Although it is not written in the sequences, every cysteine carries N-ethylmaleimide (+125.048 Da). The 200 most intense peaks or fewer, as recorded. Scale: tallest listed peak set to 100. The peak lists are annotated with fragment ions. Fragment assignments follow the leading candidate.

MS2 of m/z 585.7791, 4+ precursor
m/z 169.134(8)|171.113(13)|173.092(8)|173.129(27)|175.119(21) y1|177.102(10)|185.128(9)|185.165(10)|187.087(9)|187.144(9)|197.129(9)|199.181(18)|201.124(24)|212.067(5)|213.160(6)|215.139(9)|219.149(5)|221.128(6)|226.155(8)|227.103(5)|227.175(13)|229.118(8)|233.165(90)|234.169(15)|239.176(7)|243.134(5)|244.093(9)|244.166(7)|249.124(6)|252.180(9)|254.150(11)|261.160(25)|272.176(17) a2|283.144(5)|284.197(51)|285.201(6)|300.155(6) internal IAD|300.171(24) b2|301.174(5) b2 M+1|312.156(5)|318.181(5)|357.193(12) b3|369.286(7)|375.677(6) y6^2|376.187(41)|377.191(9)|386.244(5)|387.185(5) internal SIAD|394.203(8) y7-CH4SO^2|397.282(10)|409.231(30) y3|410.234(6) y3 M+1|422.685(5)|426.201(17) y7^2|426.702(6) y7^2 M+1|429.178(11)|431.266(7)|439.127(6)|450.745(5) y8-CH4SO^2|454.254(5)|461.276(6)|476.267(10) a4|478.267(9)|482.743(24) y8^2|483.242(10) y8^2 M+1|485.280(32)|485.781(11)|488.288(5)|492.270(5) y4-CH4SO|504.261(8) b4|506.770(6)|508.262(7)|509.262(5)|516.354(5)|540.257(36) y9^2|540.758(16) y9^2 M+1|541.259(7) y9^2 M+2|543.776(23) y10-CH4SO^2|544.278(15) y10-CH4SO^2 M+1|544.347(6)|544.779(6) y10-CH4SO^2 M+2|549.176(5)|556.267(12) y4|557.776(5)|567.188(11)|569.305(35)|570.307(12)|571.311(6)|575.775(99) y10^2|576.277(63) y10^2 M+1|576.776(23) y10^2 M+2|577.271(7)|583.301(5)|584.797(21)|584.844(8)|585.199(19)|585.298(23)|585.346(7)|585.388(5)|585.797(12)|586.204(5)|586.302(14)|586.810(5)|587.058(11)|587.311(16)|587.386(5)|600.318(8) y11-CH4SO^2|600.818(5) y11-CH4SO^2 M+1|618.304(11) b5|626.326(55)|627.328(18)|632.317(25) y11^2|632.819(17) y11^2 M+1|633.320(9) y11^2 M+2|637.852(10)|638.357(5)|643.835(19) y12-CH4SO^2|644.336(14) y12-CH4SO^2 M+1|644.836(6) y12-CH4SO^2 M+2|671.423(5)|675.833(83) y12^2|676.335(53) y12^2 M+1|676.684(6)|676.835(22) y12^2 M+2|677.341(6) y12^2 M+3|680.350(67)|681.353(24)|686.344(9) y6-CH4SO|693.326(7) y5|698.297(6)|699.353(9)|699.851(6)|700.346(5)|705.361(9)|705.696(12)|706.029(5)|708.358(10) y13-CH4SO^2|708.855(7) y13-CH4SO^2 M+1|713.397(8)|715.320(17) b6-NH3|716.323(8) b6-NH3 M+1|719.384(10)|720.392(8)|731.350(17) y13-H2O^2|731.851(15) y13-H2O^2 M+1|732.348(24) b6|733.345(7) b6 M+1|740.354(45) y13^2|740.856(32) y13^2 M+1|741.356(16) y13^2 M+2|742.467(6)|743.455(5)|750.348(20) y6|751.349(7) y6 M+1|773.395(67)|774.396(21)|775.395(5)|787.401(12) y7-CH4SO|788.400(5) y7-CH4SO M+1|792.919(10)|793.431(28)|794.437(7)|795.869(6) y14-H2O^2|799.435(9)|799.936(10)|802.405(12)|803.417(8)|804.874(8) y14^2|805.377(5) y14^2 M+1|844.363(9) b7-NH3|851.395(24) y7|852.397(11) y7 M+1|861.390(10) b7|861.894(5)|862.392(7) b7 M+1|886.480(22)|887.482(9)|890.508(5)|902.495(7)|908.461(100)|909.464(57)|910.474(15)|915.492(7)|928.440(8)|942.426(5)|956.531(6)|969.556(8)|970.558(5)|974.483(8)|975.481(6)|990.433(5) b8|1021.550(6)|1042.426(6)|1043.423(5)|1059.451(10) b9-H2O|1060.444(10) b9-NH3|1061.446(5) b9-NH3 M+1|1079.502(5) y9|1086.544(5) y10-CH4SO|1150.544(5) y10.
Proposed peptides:
1. LWGFNNEESIADITGHM[+15.9949]PHR: high
Modified residues: oxidation on M17; Formula: C102H150N30O32S; Theoretical neutral mass: 2339.0753 Da; Precursor error: +5.1 ppm; Matched intensity: 42%; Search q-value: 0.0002; Protein match: SD09427p (U4-U6-60K, Q9VVI0); Position in protein: 336-355; Species: Drosophila melanogaster; Observed mass: 2339.087 Da

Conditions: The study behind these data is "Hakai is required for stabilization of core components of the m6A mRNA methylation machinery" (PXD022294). The material is from Drosophila melanogaster. Conditions of this sample: strain: S2R+; material: cells; silac mix: Hakai knockdown (heavy) vs lacZ control knockdown (light), forward. Cleavage enzyme: trypsin. Fragmentation by HCD; spectra measured on Q Exactive Plus.